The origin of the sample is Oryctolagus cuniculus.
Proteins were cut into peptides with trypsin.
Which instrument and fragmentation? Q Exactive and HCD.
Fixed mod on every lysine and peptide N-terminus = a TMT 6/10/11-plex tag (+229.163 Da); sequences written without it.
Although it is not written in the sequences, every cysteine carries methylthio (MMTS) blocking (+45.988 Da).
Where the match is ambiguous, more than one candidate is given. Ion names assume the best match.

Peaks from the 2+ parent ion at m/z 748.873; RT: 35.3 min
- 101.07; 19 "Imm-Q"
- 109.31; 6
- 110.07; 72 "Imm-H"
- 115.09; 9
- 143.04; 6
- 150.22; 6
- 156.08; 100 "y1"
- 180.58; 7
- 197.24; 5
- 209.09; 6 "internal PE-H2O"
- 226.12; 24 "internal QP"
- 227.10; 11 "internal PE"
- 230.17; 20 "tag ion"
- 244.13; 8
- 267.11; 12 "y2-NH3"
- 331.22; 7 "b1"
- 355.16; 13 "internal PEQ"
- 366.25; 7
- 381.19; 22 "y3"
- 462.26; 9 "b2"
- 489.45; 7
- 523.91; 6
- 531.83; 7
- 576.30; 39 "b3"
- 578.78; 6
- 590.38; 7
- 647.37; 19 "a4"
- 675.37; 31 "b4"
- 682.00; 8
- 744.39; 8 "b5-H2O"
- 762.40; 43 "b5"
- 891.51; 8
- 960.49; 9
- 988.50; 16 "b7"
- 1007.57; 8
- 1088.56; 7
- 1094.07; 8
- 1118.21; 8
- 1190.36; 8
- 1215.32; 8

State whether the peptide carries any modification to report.
No.

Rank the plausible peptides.
TMNVSPEQPQH
Match probability: 99%

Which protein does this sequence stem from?
SEC23-interacting protein (SEC23IP, G1SJ41), residues 989 to 999.

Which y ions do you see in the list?
y1 and y3.